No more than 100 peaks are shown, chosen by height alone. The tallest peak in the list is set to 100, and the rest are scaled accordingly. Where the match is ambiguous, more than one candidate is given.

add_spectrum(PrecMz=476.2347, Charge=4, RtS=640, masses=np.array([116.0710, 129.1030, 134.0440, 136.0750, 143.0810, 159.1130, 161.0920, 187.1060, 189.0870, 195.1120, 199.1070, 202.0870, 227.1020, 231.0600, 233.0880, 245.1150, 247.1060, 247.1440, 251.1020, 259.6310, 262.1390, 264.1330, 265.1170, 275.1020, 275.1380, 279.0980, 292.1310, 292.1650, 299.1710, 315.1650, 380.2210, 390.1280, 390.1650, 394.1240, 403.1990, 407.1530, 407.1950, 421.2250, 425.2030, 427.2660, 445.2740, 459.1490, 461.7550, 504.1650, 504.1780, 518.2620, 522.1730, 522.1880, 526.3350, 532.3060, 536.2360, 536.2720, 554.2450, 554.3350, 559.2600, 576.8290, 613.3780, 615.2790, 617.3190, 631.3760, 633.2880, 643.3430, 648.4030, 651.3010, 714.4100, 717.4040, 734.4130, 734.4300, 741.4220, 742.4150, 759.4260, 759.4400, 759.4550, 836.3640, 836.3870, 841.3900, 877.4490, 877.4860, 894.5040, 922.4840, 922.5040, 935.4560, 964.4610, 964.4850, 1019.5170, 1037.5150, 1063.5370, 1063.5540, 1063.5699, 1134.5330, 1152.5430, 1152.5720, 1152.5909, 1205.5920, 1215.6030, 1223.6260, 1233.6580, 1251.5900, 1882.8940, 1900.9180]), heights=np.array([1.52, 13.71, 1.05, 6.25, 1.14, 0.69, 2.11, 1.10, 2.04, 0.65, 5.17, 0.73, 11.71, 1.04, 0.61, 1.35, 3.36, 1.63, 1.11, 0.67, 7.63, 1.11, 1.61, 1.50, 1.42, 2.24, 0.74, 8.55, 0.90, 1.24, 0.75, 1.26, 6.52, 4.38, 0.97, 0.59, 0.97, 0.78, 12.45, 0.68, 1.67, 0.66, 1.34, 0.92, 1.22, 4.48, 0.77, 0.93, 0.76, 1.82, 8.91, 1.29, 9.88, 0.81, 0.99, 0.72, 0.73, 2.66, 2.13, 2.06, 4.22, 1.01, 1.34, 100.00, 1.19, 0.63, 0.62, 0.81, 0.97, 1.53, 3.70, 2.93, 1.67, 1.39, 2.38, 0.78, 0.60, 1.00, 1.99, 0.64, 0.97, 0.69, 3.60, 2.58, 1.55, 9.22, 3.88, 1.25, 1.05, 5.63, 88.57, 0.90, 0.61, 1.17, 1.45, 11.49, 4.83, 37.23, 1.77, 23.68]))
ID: STKKSVQYDDVPEYKD (0.99)
PTMs: none
Elemental formula: C83H128N20O31
Monoisotopic mass: 1900.9054 Da
Error: +2.2 ppm
Backbone bonds with an ion: 13 of 15
Measured neutral mass: 1900.910 Da
Order taken from the database: S1-T2
Identified fragments: 134.04 y1 | 136.08 immonium Y | 159.11 internal SV-CO | 161.09 a2 | 187.11 internal SV | 189.09 b2 | 199.11 internal PE-CO | 227.10 internal PE | 231.06 internal DD | 245.12 y2-NH3 | 251.10 internal YD-CO | 262.14 y2 | 264.13 internal QY-CO | 279.10 internal YD | 292.13 internal QY | 292.17 internal YK | 299.17 b3-H2O | 315.17 internal SVQ | 380.22 b7++ | 390.17 internal PEY | 394.12 internal YDD | 407.15 internal QYD | 407.20 y3-H2O | 425.20 y3 | 427.27 b4-H2O | 445.27 b4 | 461.76 b8++ | 518.26 internal PEYK | 532.31 b5 | 536.24 y4-H2O | 554.25 y4 | 617.32 b11-H2O++ | 631.38 b6 | 633.29 y5-H2O | 651.30 y5 | 741.42 b7-H2O | 742.42 b7-NH3 | 759.44 b7 | 894.50 a8 | 922.50 b8 | 1019.52 b9-H2O | 1037.52 b9 | 1134.53 b10-H2O | 1152.54 b10

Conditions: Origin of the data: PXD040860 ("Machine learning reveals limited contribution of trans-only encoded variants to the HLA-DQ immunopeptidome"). Organism: Homo sapiens. Recorded for this sample: run type: fraction series; strain: IHW09084; material: HLA-homozygous B lymphoblastoid cells; medium: RPMI with 15% fetal bovine serum and sodium pyruvate; extract: HLA-DQ-bound peptides (SPVL3 antibody affinity eluate); fraction: RP-HPLC fraction 18. Measurement was carried out with no protease digestion. Instrument: TripleTOF 5600.